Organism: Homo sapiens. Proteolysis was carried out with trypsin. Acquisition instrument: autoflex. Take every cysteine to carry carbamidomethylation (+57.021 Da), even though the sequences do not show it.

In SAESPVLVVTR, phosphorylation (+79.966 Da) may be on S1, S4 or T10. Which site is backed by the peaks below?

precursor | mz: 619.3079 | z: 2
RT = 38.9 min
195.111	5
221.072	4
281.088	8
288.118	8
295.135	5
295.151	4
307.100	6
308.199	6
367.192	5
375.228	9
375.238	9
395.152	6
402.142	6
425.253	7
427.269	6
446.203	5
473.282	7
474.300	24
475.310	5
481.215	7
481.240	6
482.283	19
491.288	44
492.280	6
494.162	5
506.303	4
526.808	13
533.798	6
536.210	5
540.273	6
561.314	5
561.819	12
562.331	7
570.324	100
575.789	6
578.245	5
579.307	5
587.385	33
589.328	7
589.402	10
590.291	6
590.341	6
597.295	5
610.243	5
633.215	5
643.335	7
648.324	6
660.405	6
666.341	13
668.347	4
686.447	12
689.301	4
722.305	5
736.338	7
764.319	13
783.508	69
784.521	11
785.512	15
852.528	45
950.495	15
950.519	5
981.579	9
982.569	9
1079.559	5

The modification lies on S4, hence SAES[Phospho]PVLVVTR. Ion(s) b3 at 288.118, y10++ at 575.789 and y8 at 950.495: match for S4, no match for S1. Looking at y4 at 474.300, y5 at 587.385 and y7 at 783.508, the match is with S4, not with T10.

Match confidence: 99%
Peak identities: 375.238 y3; 474.300 y4; 587.385 y5; 686.447 y6; 783.508 y7; 950.495 y8; 1079.559 y9; 540.273 y9++; 575.789 y10++; 288.118 b3; 764.319 b7; 852.528 y8-H3PO4; 981.579 y9-H3PO4; 491.288 y9-H3PO4++; 526.808 y10-H3PO4++; 633.215 b6-H2O; 666.341 b7-H3PO4; 570.324 p-H3PO4++